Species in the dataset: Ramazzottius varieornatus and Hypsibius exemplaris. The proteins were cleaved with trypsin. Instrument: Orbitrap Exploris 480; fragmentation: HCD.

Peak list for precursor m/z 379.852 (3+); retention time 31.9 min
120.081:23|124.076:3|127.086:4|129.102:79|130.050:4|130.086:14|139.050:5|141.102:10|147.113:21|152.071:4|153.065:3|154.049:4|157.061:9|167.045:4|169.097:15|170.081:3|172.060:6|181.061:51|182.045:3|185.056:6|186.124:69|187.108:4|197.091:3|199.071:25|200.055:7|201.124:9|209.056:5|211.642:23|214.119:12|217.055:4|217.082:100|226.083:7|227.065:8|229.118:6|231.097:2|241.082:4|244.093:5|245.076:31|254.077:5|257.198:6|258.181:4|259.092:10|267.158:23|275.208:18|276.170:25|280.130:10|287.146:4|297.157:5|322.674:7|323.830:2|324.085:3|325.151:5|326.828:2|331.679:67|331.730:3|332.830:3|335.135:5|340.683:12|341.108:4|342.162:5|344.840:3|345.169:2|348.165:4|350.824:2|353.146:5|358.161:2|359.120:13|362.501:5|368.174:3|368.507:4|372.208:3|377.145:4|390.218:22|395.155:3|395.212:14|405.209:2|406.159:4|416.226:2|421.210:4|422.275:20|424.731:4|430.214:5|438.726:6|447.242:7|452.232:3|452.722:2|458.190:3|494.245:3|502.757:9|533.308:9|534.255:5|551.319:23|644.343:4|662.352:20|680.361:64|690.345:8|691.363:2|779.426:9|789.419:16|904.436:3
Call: DENVEEFKK
How sure: 0.99
Modified residues: none | Matched intensity: 70% | Bond coverage: 7 of 8 | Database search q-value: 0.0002 | Protein match: Secretory-abundant heat soluble protein 2 (SAHS2, J7MAN2) | Protein positions: 47-55 | Taxon: Ramazzottius varieornatus | Neutral mass: 1136.534 Da | Residues whose order the peaks leave open: D1-E2
Interpreted peaks:
147.113: y1
275.208: y2
422.275: y3
211.642: y3²⁺
551.319: y4
680.361: y5
340.683: y5²⁺
779.426: y6
390.218: y6²⁺
447.242: y7²⁺
245.076: b2
359.120: b3
458.190: b4
129.102: y1-H2O
130.086: y1-NH3
257.198: y2-H2O
258.181: y2-NH3
533.308: y4-H2O
267.158: y4-H2O²⁺
662.352: y5-H2O
331.679: y5-H2O²⁺
438.726: y7-NH3²⁺
502.757: y8-H2O²⁺
227.065: b2-H2O
341.108: b3-H2O
217.082: a2
186.124: internal NV-CO
201.124: internal VE-CO
214.119: internal NV
226.083: internal EN-H2O
229.118: internal VE
231.097: internal EE-CO
241.082: internal EE-H2O
244.093: internal EN
259.092: internal EE
276.170: internal FK
358.161: internal VEE
406.159: internal EEF
534.255: internal EEFK
120.081: imm F